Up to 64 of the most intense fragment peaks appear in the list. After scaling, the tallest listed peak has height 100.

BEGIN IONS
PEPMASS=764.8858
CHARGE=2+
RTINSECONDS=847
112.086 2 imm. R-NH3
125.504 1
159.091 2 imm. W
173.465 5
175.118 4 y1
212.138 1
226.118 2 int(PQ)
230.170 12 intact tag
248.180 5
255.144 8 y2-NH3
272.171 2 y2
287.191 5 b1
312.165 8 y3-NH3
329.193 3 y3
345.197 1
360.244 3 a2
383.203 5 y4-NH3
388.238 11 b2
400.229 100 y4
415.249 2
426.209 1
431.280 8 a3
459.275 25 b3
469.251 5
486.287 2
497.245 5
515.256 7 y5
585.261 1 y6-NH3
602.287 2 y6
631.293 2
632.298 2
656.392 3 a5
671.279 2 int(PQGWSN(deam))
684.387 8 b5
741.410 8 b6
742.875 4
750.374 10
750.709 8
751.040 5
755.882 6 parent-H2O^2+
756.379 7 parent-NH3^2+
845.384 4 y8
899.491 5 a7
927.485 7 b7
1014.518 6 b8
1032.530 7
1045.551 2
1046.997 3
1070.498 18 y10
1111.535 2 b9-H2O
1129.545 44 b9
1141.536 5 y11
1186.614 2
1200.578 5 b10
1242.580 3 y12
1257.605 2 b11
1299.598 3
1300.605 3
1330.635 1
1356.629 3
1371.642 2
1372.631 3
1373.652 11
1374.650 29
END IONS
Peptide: (tmt)-GTAPQGWSN(deam)AGPR (99%)
PTMs: a TMT 6/10/11-plex tag on the N-terminus and deamidation on N9
Formula: C63[13C]4H102N19[15N]O21
Backbone bonds with an ion: 11 of 12
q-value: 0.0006
Protein: Carboxypeptidase (CTHT_0061740, G0SFE3)
Protein positions: 549-561
Protein's organism: Chaetomium thermophilum
Precursor neutral mass: 1527.757 Da

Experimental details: Biological source: Thermochaetoides thermophila. The peptides come from proteins digested with trypsin. The peptide ions were fragmented by HCD; the mass spectrometer was Q Exactive Plus.